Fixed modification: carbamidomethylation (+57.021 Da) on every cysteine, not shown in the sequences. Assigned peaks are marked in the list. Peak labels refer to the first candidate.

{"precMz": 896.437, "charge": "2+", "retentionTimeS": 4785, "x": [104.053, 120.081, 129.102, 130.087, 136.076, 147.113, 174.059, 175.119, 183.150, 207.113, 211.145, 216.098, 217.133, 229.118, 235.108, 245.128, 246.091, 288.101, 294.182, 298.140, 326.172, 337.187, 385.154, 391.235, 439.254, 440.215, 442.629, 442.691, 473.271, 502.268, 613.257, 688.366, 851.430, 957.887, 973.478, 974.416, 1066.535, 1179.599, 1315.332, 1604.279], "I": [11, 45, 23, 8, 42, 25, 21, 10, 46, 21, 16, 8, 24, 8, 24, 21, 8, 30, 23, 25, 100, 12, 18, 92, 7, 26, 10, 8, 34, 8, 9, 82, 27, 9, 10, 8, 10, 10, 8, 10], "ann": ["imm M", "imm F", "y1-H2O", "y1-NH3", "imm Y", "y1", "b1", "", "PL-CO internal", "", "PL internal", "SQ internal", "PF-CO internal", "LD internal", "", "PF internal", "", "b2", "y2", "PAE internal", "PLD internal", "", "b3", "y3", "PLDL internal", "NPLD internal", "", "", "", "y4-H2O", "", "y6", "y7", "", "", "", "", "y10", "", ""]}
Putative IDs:
  [Acetyl]-MNPLDLSQYPAEPFK	near certain, 99%
Modified residues: acetylation on the N-terminus; Chemical formula: C82H122N18O25S; Intensity explained: 80%; Cleavages seen: 9 of 14; Protein match: Tyrosine phenol-lyase (tpl, A0A0B7GY79); Residues: 1-15

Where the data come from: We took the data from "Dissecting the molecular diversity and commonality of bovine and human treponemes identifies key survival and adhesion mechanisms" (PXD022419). Conditions of this sample: material: cell pellet. Proteolysis was carried out with trypsin. These spectra were measured on Q Exactive.